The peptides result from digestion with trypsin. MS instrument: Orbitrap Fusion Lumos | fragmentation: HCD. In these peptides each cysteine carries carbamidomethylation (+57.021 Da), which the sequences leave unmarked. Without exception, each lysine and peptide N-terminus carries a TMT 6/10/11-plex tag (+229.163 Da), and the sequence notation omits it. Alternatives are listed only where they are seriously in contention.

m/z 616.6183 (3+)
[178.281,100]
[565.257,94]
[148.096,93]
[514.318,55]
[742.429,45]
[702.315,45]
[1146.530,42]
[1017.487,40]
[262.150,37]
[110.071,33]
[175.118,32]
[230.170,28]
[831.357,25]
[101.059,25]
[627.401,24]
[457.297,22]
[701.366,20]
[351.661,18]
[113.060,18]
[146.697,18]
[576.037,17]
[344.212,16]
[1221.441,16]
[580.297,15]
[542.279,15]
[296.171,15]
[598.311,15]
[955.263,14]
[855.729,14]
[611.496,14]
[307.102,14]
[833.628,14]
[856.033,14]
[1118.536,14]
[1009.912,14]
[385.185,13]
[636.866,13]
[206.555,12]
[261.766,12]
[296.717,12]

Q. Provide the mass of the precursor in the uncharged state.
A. Applying (m/z − 1.00728) × 3 yields 1846.833 Da.

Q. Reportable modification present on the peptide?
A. None.

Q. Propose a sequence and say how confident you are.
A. NLGLDCDEHSSESR
Estimated probability: 99%

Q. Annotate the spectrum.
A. immonium H 110.071, y1 175.118, cleaved tag 230.170, y2 262.150, b1 344.212, y6(2+) 351.661, b2 457.297, b3 514.318, y5 565.257, b4 627.401, y6 702.315, b5 742.429, y7 831.357, b7 1017.487, a8 1118.536, b8 1146.530, y10 1221.441

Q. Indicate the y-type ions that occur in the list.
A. y1, y2, y5, y6, y7 and y10.

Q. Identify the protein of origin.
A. Growth/differentiation factor 11 (GDF11, A0A8C0NA37, Canis lupus), residues 297 to 310.

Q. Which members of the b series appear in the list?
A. b1, b2, b3, b4, b5, b7 and b8.

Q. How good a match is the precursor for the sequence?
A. The theoretical m/z is 616.6179, which gives an error of +0.7 ppm.